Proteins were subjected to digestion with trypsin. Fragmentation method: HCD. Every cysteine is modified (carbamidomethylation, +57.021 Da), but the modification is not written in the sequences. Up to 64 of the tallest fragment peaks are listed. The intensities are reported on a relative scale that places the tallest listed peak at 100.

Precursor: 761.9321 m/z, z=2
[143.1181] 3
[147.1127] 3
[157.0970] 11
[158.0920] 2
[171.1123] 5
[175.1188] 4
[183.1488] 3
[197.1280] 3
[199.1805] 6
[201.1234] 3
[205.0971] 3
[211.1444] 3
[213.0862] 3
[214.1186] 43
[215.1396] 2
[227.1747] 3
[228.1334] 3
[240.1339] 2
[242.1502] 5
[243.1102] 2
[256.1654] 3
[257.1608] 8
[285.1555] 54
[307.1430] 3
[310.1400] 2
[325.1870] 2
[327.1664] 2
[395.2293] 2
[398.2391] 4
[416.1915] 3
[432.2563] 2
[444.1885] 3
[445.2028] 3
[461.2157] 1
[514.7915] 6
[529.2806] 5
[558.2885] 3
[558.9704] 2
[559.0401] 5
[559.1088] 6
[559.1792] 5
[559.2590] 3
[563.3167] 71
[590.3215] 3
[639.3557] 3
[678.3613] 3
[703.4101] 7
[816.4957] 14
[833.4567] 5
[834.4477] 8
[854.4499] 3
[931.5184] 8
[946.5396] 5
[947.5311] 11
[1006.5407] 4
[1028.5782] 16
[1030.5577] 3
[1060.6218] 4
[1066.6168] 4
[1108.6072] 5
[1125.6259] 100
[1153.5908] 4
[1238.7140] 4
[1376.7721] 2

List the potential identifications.
[+43.0058]-LGALPPDIGTLGSLR, probability 99%

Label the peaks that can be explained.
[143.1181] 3 internal IG-CO
[147.1127] 3 ?
[157.0970] 11 b1
[158.0920] 2 y1-NH3
[171.1123] 5 internal IG
[175.1188] 4 y1
[183.1488] 3 internal LP-CO
[197.1280] 3 internal TL-H2O
[199.1805] 6 ?
[201.1234] 3 internal SL
[205.0971] 3 ?
[211.1444] 3 internal LP
[213.0862] 3 internal PD
[214.1186] 43 b2
[215.1396] 2 internal TL
[227.1747] 3 ?
[228.1334] 3 ?
[240.1339] 2 ?
[242.1502] 5 internal GAL
[243.1102] 2 ?
[256.1654] 3 ?
[257.1608] 8 a3
[285.1555] 54 b3
[307.1430] 3 ?
[310.1400] 2 internal PPD
[325.1870] 2 ?
[327.1664] 2 ?
[395.2293] 2 ?
[398.2391] 4 b4
[416.1915] 3 ?
[432.2563] 2 y4
[444.1885] 3 ?
[445.2028] 3 ?
[461.2157] 1 ?
[514.7915] 6 y10++
[529.2806] 5 ?
[558.2885] 3 ?
[558.9704] 2 ?
[559.0401] 5 ?
[559.1088] 6 ?
[559.1792] 5 ?
[559.2590] 3 ?
[563.3167] 71 y11++
[590.3215] 3 ?
[639.3557] 3 ?
[678.3613] 3 ?
[703.4101] 7 y7
[816.4957] 14 y8
[833.4567] 5 ?
[834.4477] 8 ?
[854.4499] 3 ?
[931.5184] 8 y9
[946.5396] 5 ?
[947.5311] 11 ?
[1006.5407] 4 ?
[1028.5782] 16 y10
[1030.5577] 3 ?
[1060.6218] 4 ?
[1066.6168] 4 ?
[1108.6072] 5 y11-NH3
[1125.6259] 100 y11
[1153.5908] 4 ?
[1238.7140] 4 y12
[1376.7721] 2 ?

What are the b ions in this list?
b1, b2, b3 and b4.

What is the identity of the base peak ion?
m/z 1125.6259, ion y11, the last 11 residues (PPDIGTLGSLR), charge 1+.